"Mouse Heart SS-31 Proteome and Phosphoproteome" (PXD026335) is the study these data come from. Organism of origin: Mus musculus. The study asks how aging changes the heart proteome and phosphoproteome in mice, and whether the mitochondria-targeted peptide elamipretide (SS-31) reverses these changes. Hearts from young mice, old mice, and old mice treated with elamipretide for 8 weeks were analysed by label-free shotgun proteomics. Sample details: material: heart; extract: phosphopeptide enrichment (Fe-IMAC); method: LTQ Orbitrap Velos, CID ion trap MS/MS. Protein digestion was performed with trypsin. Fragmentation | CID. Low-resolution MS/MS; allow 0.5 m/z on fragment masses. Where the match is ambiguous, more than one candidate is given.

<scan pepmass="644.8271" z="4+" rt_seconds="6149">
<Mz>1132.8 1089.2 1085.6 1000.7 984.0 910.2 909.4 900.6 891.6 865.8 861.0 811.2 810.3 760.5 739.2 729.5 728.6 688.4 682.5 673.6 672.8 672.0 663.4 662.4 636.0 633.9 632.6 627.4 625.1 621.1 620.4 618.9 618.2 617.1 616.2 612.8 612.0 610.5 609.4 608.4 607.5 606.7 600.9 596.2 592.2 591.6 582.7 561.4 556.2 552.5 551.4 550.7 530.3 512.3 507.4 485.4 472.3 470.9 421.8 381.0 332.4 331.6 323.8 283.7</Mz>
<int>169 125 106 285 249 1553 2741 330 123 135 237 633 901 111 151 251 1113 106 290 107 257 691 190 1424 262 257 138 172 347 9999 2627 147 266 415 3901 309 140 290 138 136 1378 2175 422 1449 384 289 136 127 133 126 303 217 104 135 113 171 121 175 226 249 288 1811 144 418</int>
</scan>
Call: RRS[Phospho]LS[Phospho]PTYIELMRPVSELIR [90%] or RRSLS[Phospho]PT[Phospho]YIELMRPVSELIR [5%]
PTMs: phosphorylation on S3 and phosphorylation on S5
Chemical formula: C106H184N32O36P2S
Matched intensity: 27%
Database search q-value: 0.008
Taxon: Mus musculus
Precursor neutral mass: 2575.279 Da
Residues the ladder does not order: R1-S5, P6-T7, L11-R20
Fragment assignments, taking the likeliest candidate: 909.4 y15^2+; 620.4 prec-H3PO4^4+; 331.6 b5-H3PO4^2+; 662.4 b5-H3PO4 or y16^3+; 728.6 y12^2+; 810.3 y13^2+; 672.0 y11^2+; 682.5 b10^2+